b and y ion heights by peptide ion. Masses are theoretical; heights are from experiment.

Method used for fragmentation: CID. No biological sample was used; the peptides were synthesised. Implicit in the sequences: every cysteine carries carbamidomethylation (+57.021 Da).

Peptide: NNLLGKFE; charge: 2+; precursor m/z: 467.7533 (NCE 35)
148.06 : 55 "y1",
229.09 : 384 "b2",
295.13 : 164 "y2",
297.17 : 8 "y5++",
320.69 : 2 "b6++",
342.18 : 827 "b3",
353.71 : 10 "y6++",
394.23 : 15 "b7++",
410.73 : 88 "y7++",
423.22 : 52 "y3",
455.26 : 411 "b4",
480.25 : 831 "y4",
512.28 : 26 "b5",
593.33 : 999 "y5",
640.38 : 90 "b6",
706.41 : 382 "y6",
787.45 : 140 "b7",
820.46 : 4 "y7"

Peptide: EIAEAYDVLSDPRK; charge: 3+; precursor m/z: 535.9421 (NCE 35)
243.13 : 8 "b2",
258.15 : 2 "y4++",
301.67 : 3 "y5++",
314.17 : 2 "b3",
358.21 : 6 "y6++",
400.27 : 4 "y3",
407.74 : 4 "y7++",
465.26 : 38 "y8++",
514.25 : 5 "b5",
546.79 : 313 "y9++",
582.31 : 999 "y10++",
602.33 : 3 "y5",
646.83 : 458 "y11++",
682.35 : 198 "y12++",
715.41 : 1 "y6",
730.36 : 1 "b13++",
738.89 : 3 "y13++",
792.34 : 1 "b7",
814.48 : 1 "y7",
1004.49 : 1 "b9",
1206.55 : 1 "b11"

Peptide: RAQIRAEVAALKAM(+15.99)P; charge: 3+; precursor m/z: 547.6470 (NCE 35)
228.15 : 27 "b2",
235.15 : 4 "b4++",
263.11 : 67 "y2",
288.16 : 9 "y5++",
313.20 : 82 "b5++",
323.68 : 5 "y6++",
334.14 : 59 "y3",
348.72 : 24 "b6++",
356.20 : 24 "b3",
359.20 : 15 "y7++",
408.74 : 6 "y8++",
413.24 : 323 "b7++",
462.77 : 134 "b8++",
469.29 : 62 "b4",
473.26 : 84 "y9++",
498.29 : 132 "b9++",
533.81 : 221 "b10++",
575.32 : 32 "y5",
590.35 : 654 "b11++",
625.39 : 17 "b5",
643.37 : 15 "y12++",
646.36 : 92 "y6",
654.40 : 999 "b12++",
689.92 : 701 "b13++",
696.43 : 84 "b6",
707.40 : 22 "y13++",
717.40 : 60 "y7",
742.92 : 86 "y14++",
763.44 : 239 "b14++",
816.46 : 54 "y8",
825.47 : 5 "b7",
924.54 : 10 "b8",
945.51 : 9 "y9",
995.57 : 4 "b9",
1016.54 : 16 "y10",
1066.61 : 1 "b10",
1179.70 : 4 "b11"

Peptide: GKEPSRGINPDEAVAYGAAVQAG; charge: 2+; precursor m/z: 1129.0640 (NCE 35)
315.17 : 1 "b3",
374.20 : 10 "y4",
412.22 : 9 "b4",
445.24 : 8 "y5",
499.25 : 8 "b5",
516.28 : 19 "y6",
573.30 : 54 "y7",
576.29 : 6 "b11++",
655.35 : 45 "b6",
676.33 : 3 "b13++",
712.37 : 18 "b7",
725.87 : 26 "b14++",
736.36 : 127 "y8",
761.39 : 63 "b15++",
807.40 : 98 "y9",
825.46 : 184 "b8",
842.92 : 72 "b16++",
871.43 : 62 "b17++",
906.95 : 254 "b18++",
923.46 : 8 "y19++",
939.50 : 442 "b9",
942.47 : 542 "b19++",
971.98 : 259 "y20++",
977.51 : 70 "y11",
992.00 : 999 "b20++",
1036.51 : 57 "y21++",
1036.55 : 57 "b10",
1056.03 : 853 "b21++",
1091.55 : 945 "b22++",
1100.55 : 14 "y22++",
1106.55 : 100 "y12",
1151.58 : 412 "b11",
1221.57 : 8 "y13",
1280.62 : 179 "b12",
1318.63 : 162 "y14",
1351.66 : 164 "b13",
1432.67 : 46 "y15",
1450.73 : 545 "b14",
1521.77 : 370 "b15",
1545.75 : 2 "y16",
1602.78 : 10 "y17",
1684.83 : 390 "b16",
1741.85 : 52 "b17",
1758.88 : 8 "y18",
1812.89 : 106 "b18",
1845.91 : 2 "y19",
1883.92 : 49 "b19",
1942.96 : 23 "y20",
1982.99 : 64 "b20"

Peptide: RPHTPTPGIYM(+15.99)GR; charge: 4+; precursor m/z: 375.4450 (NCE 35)
175.12 : 67 "y1",
190.09 : 28 "y3++",
196.11 : 5 "b3++",
197.11 : 3 "b5+++",
232.14 : 189 "y2",
246.64 : 106 "b4++",
254.16 : 323 "b2",
263.15 : 14 "b7+++",
271.62 : 919 "y4++",
282.15 : 46 "b8+++",
295.16 : 24 "b5++",
328.17 : 75 "y5++",
345.69 : 43 "b6++",
379.18 : 46 "y3",
391.22 : 24 "b3",
394.21 : 18 "b7++",
405.20 : 47 "y7++",
415.87 : 57 "y11+++",
422.72 : 962 "b8++",
423.21 : 999 "b11+++",
448.22 : 9 "y12+++",
455.73 : 5 "y8++",
479.27 : 878 "b9++",
492.27 : 6 "b4",
504.25 : 39 "y9++",
542.24 : 655 "y4",
560.80 : 155 "b10++",
589.32 : 1 "b5",
623.31 : 1 "y11++",
634.32 : 1 "b11++",
655.32 : 12 "y5",
662.83 : 2 "b12++",
690.37 : 17 "b6",
712.34 : 10 "y6",
809.40 : 3 "y7",
844.44 : 9 "b8"

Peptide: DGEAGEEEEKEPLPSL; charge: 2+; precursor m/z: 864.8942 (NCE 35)
302.10 : 8 "b3",
316.19 : 393 "y3",
373.14 : 17 "b4",
429.27 : 11 "y4",
430.16 : 6 "b5",
521.28 : 3 "y9++",
526.32 : 98 "y5",
559.20 : 25 "b6",
585.80 : 11 "y10++",
602.24 : 5 "b11++",
650.32 : 5 "y11++",
650.76 : 5 "b12++",
655.37 : 55 "y6",
688.24 : 34 "b7",
707.30 : 60 "b13++",
714.35 : 25 "y13++",
755.83 : 89 "b14++",
783.46 : 102 "y7",
807.38 : 106 "y15++",
817.28 : 45 "b8",
912.50 : 64 "y8",
946.33 : 90 "b9",
1041.55 : 58 "y9",
1074.42 : 67 "b10",
1170.59 : 56 "y10",
1203.46 : 230 "b11",
1299.63 : 14 "y11",
1300.52 : 32 "b12",
1356.65 : 38 "y12",
1413.60 : 999 "b13",
1427.69 : 8 "y13",
1556.73 : 1 "y14"

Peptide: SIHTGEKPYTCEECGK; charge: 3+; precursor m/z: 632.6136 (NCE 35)
201.12 : 9 "b2",
204.13 : 7 "y2",
247.11 : 1 "y4++",
248.63 : 1 "b5++",
311.63 : 1 "y5++",
313.15 : 1 "b6++",
338.18 : 107 "b3",
364.16 : 47 "y3",
377.20 : 2 "b7++",
391.64 : 12 "y6++",
439.23 : 73 "b4",
442.17 : 17 "y7++",
493.21 : 54 "y4",
496.25 : 15 "b5",
507.26 : 34 "b9++",
523.70 : 8 "y8++",
557.78 : 12 "b10++",
572.23 : 161 "y9++",
622.25 : 47 "y5",
625.29 : 27 "b6",
636.27 : 21 "y10++",
637.80 : 3 "b11++",
700.79 : 35 "y11++",
702.32 : 19 "b12++",
729.31 : 471 "y12++",
753.39 : 43 "b7",
766.84 : 49 "b13++",
779.83 : 999 "y13++",
782.28 : 78 "y6",
846.85 : 15 "b14++",
848.36 : 399 "y14++",
850.44 : 4 "b8",
875.36 : 38 "b15++",
883.33 : 94 "y7",
904.90 : 1 "y15++",
1013.51 : 11 "b9",
1046.39 : 26 "y8",
1114.55 : 1 "b10",
1143.44 : 111 "y9",
1271.54 : 2 "y10",
1403.63 : 1 "b12",
1457.60 : 2 "y12",
1532.67 : 1 "b13",
1558.65 : 1 "y13"

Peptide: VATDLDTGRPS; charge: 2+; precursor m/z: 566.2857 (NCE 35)
171.11 : 48 "b2",
203.10 : 403 "y2",
272.16 : 56 "b3",
359.20 : 72 "y3",
373.20 : 24 "y7++",
387.19 : 78 "b4",
416.23 : 279 "y4",
465.24 : 120 "b9++",
481.23 : 452 "y9++",
500.27 : 281 "b5",
513.76 : 68 "b10++",
517.27 : 311 "y5",
615.30 : 164 "b6",
632.30 : 524 "y6",
716.35 : 152 "b7",
745.38 : 194 "y7",
773.37 : 47 "b8",
860.41 : 136 "y8",
929.47 : 999 "b9",
961.46 : 297 "y9",
1032.50 : 25 "y10"

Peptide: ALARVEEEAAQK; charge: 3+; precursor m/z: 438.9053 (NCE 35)
138.09 : 1 "y2++",
147.11 : 8 "y1",
173.61 : 1 "y3++",
185.13 : 195 "b2",
206.64 : 6 "b4++",
209.13 : 4 "y4++",
256.17 : 15 "b3",
256.17 : 15 "b5++",
273.65 : 4 "y5++",
275.17 : 10 "y2",
346.21 : 63 "y3",
402.69 : 3 "y7++",
412.27 : 12 "b4",
417.25 : 91 "y4",
452.22 : 4 "y8++",
511.34 : 16 "b5",
520.77 : 12 "b10++",
546.29 : 65 "y5",
565.79 : 999 "y10++",
622.34 : 207 "y11++",
640.38 : 36 "b6",
675.33 : 60 "y6",
769.42 : 18 "b7",
804.37 : 6 "y7",
898.46 : 7 "b8",
903.44 : 3 "y8",
969.50 : 2 "b9",
1040.54 : 1 "b10",
1059.54 : 1 "y9",
1130.58 : 1 "y10"

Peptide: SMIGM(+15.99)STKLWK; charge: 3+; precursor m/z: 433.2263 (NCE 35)
147.11 : 7 "y1",
167.10 : 2 "y2++",
219.08 : 182 "b2",
332.16 : 33 "b3",
333.19 : 9 "y2",
338.21 : 7 "y5++",
381.73 : 5 "y6++",
389.19 : 7 "b4",
426.70 : 85 "b8++",
446.28 : 5 "y3",
455.25 : 10 "y7++",
483.24 : 5 "b9++",
483.76 : 338 "y8++",
536.22 : 8 "b5",
540.30 : 999 "y9++",
574.37 : 2 "y4",
576.28 : 8 "b10++",
605.82 : 25 "y10++",
623.25 : 2 "b6",
675.42 : 1 "y5",
724.30 : 3 "b7",
762.45 : 1 "y6",
852.40 : 1 "b8"

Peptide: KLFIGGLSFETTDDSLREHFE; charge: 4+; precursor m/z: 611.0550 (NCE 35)
195.13 : 1 "b3++",
239.78 : 3 "y5+++",
242.19 : 6 "b2",
277.48 : 14 "y6+++",
280.18 : 2 "b5++",
281.12 : 1 "y4++",
295.13 : 12 "y2",
306.49 : 1 "y7+++",
308.69 : 5 "b6++",
359.17 : 5 "y5++",
365.24 : 42 "b7++",
383.17 : 6 "y9+++",
389.25 : 29 "b3",
408.75 : 120 "b8++",
415.71 : 14 "y6++",
416.85 : 20 "y10+++",
432.19 : 4 "y3",
459.23 : 82 "y7++",
482.29 : 94 "b9++",
493.55 : 37 "y12+++",
502.34 : 77 "b4",
516.74 : 40 "y8++",
546.81 : 296 "b10++",
559.36 : 54 "b5",
571.58 : 408 "y14+++",
574.25 : 170 "y9++",
616.38 : 106 "b6",
624.78 : 324 "y10++",
628.29 : 11 "y16+++",
647.29 : 78 "y17+++",
647.86 : 78 "b12++",
670.68 : 10 "b18+++",
675.30 : 999 "y11++",
684.99 : 48 "y18+++",
705.37 : 24 "b13++",
716.36 : 6 "b19+++",
717.33 : 8 "y5",
729.47 : 331 "b7",
739.82 : 924 "y12++",
762.88 : 6 "b14++",
806.40 : 16 "b15++",
813.36 : 584 "y13++",
816.50 : 252 "b8",
830.42 : 7 "y6",
856.87 : 327 "y14++",
913.42 : 6 "y15++",
917.45 : 3 "y7",
941.93 : 5 "y16++",
963.57 : 51 "b9",
970.44 : 8 "y17++",
1005.51 : 2 "b18++",
1026.98 : 5 "y18++",
1032.47 : 2 "y8",
1092.61 : 20 "b10",
1100.51 : 1 "y19++",
1193.66 : 1 "b11",
1248.55 : 1 "y10"